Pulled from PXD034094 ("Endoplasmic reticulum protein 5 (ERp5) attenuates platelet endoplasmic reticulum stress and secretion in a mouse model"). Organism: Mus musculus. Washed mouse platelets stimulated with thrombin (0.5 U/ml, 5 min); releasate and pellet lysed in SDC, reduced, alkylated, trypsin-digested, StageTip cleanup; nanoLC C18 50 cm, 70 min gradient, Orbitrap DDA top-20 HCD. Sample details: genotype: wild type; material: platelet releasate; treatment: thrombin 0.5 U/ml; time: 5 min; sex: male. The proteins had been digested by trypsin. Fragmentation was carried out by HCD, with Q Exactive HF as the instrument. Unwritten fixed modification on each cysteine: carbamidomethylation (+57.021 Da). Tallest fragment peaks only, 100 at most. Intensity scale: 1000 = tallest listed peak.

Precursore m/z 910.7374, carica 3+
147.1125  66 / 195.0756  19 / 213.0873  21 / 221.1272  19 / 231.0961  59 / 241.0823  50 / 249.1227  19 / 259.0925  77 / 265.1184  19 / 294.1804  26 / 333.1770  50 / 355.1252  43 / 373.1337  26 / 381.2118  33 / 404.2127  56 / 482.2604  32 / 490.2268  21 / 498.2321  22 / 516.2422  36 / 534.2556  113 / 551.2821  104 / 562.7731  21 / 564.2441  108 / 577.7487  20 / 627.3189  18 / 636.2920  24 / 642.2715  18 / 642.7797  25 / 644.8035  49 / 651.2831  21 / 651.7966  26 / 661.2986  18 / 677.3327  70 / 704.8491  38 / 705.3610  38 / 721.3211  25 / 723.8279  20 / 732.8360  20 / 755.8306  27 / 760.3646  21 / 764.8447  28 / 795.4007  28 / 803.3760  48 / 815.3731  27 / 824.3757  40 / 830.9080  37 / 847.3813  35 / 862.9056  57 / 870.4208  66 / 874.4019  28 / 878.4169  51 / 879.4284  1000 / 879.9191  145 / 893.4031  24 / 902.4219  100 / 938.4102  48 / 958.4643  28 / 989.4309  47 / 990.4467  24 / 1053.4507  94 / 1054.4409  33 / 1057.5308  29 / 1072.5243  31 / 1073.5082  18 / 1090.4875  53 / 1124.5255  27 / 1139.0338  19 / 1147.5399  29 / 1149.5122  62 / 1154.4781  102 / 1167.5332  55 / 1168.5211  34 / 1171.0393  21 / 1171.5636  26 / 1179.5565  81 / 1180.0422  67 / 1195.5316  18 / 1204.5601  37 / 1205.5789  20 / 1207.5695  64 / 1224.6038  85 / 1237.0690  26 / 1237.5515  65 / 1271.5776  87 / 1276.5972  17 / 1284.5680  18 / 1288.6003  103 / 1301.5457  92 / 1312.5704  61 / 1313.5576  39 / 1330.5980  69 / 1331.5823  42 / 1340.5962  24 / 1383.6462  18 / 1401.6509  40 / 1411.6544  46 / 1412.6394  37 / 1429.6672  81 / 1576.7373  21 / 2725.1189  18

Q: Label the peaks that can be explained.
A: 147.1125 (y1); 231.0961 (a2); 241.0823 (b2-H2O); 259.0925 (b2); 333.1770 (y3); 355.1252 (b3-H2O); 373.1337 (b3); 404.2127 (y4); 498.2321 (internal RPED); 564.2441 (y5); 577.7487 (y10++); 642.2715 (y11-H2O++); 651.2831 (y11++); 677.3327 (y6); 760.3646 (y7-CH4SO); 824.3757 (y7); 938.4102 (y8); 1053.4507 (y9); 1090.4875 (y10-CH4SO); 1147.5399 (y20-CH4SO++); 1149.5122 (b10-H2O); 1154.4781 (y10); 1167.5332 (b10); 1171.0393 (y20-NH3++); 1179.5565 (y20++); 1237.5515 (y11-CH4SO); 1301.5457 (y11); 1312.5704 (b11-H2O); 1313.5576 (b11-NH3); 1330.5980 (b11); 1411.6544 (b12-H2O); 1412.6394 (b12-NH3); 1429.6672 (b12); 1576.7373 (b13)

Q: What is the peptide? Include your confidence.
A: EENPTVRPEDYVFTDNM[+15.9949]ICAGEK
Certainty: firm, 99%
Other contenders: none found

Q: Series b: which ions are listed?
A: b2, b3, b10, b11, b12 and b13.